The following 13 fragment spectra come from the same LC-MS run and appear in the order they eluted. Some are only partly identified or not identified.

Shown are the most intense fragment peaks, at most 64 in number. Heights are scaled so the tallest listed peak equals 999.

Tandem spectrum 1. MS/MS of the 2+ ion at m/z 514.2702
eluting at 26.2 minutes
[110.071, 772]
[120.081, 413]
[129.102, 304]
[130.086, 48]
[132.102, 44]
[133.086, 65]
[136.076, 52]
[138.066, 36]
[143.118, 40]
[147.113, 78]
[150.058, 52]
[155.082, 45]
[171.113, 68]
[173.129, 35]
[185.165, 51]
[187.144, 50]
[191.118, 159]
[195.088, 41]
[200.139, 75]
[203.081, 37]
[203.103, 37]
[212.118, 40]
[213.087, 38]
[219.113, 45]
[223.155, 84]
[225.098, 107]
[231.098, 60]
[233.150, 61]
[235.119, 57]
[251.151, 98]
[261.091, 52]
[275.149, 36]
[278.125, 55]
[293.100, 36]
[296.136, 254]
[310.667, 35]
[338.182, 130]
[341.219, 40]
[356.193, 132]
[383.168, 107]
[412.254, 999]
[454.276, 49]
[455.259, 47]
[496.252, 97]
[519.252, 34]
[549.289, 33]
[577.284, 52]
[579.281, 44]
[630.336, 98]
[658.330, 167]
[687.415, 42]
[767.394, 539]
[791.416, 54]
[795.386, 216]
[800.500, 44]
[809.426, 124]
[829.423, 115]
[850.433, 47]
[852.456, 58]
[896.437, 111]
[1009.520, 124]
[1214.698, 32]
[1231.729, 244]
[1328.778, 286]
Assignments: y1 (132.102), y2 (233.150), y7 (809.426), b2 (219.113), b6 (658.330), b7 (795.386), b8 (896.437), y7-H2O (791.416), a2 (191.118), a6 (630.336), a7 (767.394), PRGEH internal (577.284), imm H (110.071), imm F (120.081)
Candidate: FAPRGEHTL
Estimated confidence: fair

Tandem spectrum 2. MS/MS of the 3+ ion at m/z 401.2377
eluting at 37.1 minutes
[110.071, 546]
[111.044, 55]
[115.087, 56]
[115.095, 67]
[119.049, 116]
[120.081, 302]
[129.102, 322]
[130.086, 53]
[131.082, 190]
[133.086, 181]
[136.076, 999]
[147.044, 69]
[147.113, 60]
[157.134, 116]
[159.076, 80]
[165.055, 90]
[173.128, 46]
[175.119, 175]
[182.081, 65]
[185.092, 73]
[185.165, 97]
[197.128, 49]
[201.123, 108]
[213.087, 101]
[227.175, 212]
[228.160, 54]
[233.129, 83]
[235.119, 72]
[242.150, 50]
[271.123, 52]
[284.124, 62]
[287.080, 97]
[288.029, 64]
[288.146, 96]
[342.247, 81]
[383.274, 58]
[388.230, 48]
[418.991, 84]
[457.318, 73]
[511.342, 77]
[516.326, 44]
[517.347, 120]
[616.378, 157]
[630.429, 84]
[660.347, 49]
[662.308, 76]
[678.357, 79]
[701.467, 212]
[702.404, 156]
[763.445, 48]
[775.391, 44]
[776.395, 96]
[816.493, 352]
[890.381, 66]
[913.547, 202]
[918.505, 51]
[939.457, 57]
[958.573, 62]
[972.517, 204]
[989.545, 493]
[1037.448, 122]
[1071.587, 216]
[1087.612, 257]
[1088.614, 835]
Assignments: y1 (175.119), y3 (388.230), y4 (516.326), y5 (702.404), y7 (989.545), y8 (1088.614), b7 (913.547), y7-NH3 (972.517), y8-NH3 (1071.587), a2 (185.165)
Candidate: IVMRWKVNR
Estimated confidence: firm
PTMs: none
Bonds covered: 7 of 8
Order taken from the database: M3-R4

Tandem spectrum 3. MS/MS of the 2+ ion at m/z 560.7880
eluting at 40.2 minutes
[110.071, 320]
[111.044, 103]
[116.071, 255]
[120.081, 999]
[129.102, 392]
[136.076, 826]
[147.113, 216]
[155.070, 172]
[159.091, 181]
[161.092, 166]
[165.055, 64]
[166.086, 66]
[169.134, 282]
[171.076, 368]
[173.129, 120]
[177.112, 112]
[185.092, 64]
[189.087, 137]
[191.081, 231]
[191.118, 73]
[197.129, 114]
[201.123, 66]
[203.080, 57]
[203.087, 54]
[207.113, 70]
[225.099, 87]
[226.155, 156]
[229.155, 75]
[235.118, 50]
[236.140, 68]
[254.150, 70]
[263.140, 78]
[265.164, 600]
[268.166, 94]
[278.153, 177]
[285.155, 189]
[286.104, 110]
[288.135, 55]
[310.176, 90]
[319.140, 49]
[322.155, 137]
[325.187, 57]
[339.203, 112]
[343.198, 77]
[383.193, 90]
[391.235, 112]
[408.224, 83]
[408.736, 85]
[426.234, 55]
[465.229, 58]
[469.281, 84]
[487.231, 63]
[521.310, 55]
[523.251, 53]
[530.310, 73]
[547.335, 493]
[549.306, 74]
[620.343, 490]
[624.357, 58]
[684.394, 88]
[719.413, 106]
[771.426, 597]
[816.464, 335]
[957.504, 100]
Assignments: y1 (166.086), y4 (547.335), y5 (684.394), y6 (771.426), y7 (957.504), y4-NH3 (530.310), a2 (322.155), imm H (110.071), imm F (120.081), imm Y (136.076), imm W (159.091)
Candidate: YWSHPRKF
Estimated confidence: good
PTMs: none
Bonds covered: 5 of 7
Order taken from the database: P5-K7
Likely co-fragmented peptide: STDPVAASIMK (2+), giving y1 (147.113), b2 (189.087), y2 (278.153), y3 (391.235), y5 (549.306), y6 (620.343), y7 (719.413), y8 (816.464)

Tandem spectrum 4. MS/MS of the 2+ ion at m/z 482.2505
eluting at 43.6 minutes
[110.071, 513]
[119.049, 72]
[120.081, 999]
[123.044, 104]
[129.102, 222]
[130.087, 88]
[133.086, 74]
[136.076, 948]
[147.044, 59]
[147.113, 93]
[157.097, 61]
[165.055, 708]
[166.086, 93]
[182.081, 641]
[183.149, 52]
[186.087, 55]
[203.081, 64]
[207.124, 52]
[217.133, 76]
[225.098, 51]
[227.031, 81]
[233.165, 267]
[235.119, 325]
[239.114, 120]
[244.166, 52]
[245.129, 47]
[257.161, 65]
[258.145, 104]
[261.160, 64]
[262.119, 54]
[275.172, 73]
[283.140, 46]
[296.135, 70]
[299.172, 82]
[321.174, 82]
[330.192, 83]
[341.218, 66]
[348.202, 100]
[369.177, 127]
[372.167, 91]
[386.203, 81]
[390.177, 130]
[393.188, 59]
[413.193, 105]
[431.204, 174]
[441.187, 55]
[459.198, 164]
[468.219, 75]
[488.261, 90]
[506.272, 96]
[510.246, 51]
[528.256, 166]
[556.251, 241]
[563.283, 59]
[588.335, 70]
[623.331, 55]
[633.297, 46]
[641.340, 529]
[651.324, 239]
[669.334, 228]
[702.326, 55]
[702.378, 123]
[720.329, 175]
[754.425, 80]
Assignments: y1 (182.081), b3 (348.202), b5 (506.272), b6 (669.334), b3-H2O (330.192), b5-H2O (488.261), b6-H2O (651.324), a2 (183.149), a6 (641.340), HTG internal (296.135), PHTG internal (393.188), HTGY internal (459.198), PHTGY internal (556.251), imm H (110.071), imm Y (136.076)
Candidate: LPHTGYIY
Estimated confidence: fair

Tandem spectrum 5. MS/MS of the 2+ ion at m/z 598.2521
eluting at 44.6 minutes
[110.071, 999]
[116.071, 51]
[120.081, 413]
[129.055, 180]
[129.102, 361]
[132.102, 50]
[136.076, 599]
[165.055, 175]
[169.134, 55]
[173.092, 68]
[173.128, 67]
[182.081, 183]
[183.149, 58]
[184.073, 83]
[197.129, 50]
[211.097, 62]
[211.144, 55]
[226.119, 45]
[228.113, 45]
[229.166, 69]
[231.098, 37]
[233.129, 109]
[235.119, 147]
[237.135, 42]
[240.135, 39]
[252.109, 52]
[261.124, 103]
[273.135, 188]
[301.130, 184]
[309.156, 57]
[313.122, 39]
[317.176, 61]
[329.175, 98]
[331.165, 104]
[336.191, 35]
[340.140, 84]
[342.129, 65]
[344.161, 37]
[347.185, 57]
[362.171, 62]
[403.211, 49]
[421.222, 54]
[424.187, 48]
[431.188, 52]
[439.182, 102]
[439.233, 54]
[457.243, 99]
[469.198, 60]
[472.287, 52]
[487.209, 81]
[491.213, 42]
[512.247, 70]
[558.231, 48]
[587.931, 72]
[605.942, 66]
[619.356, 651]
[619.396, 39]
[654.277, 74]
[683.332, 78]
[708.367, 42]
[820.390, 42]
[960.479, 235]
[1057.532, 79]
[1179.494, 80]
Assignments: y1 (182.081), y2 (313.122), b2 (261.124), b3 (424.187), b5 (654.277), a2 (233.129), imm Y (136.076)
Candidate: YPYTETQMY
Estimated confidence: fair

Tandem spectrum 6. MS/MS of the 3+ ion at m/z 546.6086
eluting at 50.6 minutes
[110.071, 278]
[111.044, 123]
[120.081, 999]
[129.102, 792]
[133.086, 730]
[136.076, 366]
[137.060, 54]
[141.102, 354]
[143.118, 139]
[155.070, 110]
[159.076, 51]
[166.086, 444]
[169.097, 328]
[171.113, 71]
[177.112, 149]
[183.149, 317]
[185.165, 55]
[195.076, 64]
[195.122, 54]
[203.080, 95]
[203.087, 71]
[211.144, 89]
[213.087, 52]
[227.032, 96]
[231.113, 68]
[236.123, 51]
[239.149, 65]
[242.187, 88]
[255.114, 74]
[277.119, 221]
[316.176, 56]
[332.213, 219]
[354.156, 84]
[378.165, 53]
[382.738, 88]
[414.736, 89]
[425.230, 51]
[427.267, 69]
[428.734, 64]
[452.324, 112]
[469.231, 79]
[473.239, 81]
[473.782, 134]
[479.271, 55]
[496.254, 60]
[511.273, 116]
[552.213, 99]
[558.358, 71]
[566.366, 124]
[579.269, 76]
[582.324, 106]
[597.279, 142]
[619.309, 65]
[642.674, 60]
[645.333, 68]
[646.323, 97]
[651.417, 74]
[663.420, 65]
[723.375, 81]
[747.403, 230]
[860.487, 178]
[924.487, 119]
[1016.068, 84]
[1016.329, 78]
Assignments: no assignments
Candidate: none found

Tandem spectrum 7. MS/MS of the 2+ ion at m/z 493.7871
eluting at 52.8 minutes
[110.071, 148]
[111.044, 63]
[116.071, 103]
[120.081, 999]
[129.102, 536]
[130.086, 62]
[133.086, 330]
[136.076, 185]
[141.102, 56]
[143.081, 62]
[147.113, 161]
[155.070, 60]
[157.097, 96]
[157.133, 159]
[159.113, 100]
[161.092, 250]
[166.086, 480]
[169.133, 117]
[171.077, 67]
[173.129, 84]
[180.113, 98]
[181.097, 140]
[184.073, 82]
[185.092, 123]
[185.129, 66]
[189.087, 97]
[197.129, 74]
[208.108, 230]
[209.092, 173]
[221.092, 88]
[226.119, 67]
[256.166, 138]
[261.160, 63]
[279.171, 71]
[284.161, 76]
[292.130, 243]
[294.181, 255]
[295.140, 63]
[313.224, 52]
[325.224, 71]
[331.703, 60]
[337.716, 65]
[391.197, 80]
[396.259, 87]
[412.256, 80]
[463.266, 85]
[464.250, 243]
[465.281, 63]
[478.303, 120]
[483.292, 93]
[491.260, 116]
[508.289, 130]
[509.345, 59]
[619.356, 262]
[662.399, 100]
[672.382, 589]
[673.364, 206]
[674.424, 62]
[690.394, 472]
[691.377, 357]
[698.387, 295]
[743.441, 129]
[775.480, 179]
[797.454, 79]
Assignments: no assignments
Candidate: unidentified

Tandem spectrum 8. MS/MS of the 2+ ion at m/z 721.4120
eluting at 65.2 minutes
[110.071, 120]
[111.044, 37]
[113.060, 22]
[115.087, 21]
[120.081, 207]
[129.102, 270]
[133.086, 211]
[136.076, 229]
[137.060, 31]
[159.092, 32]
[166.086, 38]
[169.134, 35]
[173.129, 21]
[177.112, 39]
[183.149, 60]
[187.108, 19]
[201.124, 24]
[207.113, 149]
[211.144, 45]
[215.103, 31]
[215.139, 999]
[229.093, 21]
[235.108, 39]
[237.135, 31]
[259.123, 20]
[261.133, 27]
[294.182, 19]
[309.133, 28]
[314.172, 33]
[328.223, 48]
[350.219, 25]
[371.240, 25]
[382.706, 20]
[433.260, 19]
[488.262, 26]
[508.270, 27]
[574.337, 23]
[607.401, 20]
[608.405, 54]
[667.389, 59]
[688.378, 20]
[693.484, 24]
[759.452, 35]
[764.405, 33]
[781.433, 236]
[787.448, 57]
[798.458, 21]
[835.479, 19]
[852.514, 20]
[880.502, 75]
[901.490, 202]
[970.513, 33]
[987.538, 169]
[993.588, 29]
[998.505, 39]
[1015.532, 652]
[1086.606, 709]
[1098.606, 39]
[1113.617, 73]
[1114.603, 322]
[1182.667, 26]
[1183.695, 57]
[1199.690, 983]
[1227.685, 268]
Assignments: y2 (215.139), y3 (328.223), b2 (235.108), b4 (488.262), b6 (688.378), b7 (787.448), b8 (901.490), b9 (1015.532), b9 2+ (508.270), b10 (1114.603), b11 (1227.685), b9-NH3 (998.505), a2 (207.113), a7 (759.452), a9 (987.538), a10 (1086.606), a11 (1199.690), IS-CO internal (173.129), LP-CO internal (183.149), SV internal (187.108), IS internal (201.124), LP internal (211.144), NN internal (229.093), PRISVN internal (667.389), imm Y (136.076)
Candidate: AYPRISVNNVLPV
Estimated confidence: firm
PTMs: none
Bonds covered: 8 of 12
Order taken from the database: A1-Y2, P3-R4, I5-S6, P12-V13

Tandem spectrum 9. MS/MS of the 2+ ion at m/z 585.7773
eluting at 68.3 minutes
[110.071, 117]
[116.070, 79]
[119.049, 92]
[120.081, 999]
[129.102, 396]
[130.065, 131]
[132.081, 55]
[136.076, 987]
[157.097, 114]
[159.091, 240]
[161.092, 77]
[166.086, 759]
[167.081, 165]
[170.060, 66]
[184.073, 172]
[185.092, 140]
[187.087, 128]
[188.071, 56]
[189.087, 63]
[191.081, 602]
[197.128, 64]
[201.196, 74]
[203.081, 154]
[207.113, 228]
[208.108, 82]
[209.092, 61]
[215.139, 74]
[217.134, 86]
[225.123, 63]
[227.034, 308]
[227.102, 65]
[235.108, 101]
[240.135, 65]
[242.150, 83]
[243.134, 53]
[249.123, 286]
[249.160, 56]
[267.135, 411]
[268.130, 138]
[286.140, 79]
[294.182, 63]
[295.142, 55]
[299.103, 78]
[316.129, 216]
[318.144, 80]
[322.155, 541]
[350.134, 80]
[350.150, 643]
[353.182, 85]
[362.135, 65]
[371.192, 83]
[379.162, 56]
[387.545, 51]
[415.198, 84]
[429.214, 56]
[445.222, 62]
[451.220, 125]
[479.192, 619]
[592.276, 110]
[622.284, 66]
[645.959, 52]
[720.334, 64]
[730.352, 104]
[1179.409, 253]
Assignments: y1 (166.086), y2 (267.135), y4 (451.220), b2 (350.150), b3 (479.192), b4 (592.276), b5 (720.334), y2-H2O (249.123), a2 (322.155), PS-CO internal (157.097), ST-CO internal (161.092), PS-H2O internal (167.081), PS internal (185.092), ST internal (189.087), EI-CO internal (215.139), EI-H2O internal (225.123), IQ internal (242.150), EI internal (243.134), PST-H2O internal (268.130), PST internal (286.140), WE internal (316.129), EIQ-H2O internal (353.182), EIQ internal (371.192), WEI internal (429.214), imm F (120.081), imm Y (136.076), imm W (159.091)
Candidate: YWEIQPSTF
Estimated confidence: good
PTMs: none
Bonds covered: 6 of 8
Order taken from the database: Y1-W2, P6-S7

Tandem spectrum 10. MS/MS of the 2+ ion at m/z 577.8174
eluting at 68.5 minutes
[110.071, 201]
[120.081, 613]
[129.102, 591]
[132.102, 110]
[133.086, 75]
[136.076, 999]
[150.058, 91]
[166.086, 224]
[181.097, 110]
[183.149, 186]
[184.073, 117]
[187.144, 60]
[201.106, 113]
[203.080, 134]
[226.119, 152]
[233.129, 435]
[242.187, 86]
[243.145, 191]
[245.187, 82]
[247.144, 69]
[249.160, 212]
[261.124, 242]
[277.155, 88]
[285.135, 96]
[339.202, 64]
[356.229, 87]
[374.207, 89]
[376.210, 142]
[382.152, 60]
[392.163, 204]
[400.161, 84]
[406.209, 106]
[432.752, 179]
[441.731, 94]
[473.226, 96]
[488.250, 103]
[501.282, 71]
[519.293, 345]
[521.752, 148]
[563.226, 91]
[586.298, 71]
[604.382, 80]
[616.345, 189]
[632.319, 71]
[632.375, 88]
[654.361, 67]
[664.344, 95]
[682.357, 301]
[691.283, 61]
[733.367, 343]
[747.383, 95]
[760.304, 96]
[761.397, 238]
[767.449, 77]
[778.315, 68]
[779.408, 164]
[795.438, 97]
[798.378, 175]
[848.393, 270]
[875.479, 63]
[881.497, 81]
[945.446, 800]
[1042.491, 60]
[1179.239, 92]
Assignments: y1 (132.102), y2 (245.187), b3 (392.163), b6 (747.383), a2 (201.106), imm Y (136.076)
Candidate: MPYLNKYIL
Estimated confidence: speculative

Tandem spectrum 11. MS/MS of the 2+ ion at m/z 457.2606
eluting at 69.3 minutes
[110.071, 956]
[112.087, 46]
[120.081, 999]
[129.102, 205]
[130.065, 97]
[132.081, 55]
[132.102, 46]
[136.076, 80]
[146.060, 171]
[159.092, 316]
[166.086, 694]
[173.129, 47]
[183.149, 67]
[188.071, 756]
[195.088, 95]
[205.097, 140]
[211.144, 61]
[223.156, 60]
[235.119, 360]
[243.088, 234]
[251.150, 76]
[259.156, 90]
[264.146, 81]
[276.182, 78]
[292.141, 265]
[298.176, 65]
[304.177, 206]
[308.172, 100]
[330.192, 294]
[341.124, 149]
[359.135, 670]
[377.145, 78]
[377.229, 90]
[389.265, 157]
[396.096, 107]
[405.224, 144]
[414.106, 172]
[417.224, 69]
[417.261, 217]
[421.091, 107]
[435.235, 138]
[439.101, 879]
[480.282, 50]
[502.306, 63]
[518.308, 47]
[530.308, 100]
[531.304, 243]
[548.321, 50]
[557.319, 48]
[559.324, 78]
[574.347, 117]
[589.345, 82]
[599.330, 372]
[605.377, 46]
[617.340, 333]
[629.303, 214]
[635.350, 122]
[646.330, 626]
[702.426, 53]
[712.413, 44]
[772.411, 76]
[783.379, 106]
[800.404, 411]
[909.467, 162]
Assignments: y1 (166.086), b2 (235.119), b4 (435.235), b5 (548.321), b6 (635.350), b3-H2O (330.192), b4-H2O (417.224), b5-H2O (530.308), b6-H2O (617.340), PLS internal (298.176), imm H (110.071), imm F (120.081)
Candidate: HPLSISIF
Estimated confidence: good
PTMs: none
Bonds covered: 5 of 7
Order taken from the database: H1-P2, L3-S4
Likely co-fragmented peptide: RFLNDPGHLLW (3+), giving y1 (205.097), b2 (304.177), b3 (417.261), b4 (531.304), b5 (646.330), b7 (800.404)

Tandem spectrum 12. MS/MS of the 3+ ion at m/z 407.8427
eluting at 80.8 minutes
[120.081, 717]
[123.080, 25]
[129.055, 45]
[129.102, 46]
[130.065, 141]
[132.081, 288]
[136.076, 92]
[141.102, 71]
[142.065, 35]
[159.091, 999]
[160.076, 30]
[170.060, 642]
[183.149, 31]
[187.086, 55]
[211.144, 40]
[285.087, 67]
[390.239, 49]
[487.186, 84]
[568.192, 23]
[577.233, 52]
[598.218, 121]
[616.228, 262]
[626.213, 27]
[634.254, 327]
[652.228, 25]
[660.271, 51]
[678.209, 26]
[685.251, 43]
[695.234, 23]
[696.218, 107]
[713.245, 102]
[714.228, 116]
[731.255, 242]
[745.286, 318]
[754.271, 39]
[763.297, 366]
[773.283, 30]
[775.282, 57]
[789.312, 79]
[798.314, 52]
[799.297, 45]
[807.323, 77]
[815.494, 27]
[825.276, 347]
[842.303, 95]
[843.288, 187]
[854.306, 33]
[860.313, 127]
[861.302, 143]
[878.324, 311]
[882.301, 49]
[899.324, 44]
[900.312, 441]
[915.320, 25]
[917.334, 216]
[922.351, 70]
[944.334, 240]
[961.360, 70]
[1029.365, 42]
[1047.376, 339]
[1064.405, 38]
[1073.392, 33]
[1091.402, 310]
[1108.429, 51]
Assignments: no assignments
Candidate: no peptide assigned

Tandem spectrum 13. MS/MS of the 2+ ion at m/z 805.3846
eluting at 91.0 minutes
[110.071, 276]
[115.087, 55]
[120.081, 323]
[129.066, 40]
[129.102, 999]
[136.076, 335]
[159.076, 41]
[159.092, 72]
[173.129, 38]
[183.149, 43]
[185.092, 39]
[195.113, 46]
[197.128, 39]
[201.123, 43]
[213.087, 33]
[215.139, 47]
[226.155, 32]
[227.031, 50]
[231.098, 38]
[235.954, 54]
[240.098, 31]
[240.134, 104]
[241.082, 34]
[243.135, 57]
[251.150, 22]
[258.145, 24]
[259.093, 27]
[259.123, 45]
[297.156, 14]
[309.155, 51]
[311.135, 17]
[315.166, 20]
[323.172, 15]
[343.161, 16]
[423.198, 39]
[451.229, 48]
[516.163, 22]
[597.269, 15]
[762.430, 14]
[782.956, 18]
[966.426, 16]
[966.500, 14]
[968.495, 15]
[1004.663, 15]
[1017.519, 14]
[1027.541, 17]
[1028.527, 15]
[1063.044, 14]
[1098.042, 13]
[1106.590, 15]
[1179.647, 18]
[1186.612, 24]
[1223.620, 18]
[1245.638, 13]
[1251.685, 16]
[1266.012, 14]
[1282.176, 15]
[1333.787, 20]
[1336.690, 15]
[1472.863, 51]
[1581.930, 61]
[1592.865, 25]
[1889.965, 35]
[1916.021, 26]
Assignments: no assignments
Candidate: no reliable match

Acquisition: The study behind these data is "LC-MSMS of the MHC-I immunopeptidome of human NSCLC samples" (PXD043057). Source species: Homo sapiens. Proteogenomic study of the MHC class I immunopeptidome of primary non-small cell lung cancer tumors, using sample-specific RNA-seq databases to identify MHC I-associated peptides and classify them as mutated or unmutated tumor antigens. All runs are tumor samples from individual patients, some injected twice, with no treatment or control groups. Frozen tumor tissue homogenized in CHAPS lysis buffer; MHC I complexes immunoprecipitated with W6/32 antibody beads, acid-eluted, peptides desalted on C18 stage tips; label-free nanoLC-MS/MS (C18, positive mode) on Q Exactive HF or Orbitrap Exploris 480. Recorded for this sample: material: lung tumor tissue; clinical group: non-small cell lung carcinoma; extract: MHC class I immunoprecipitation (W6/32), eluted peptides. The peptides under study were measured in the absence of a protease digestion step.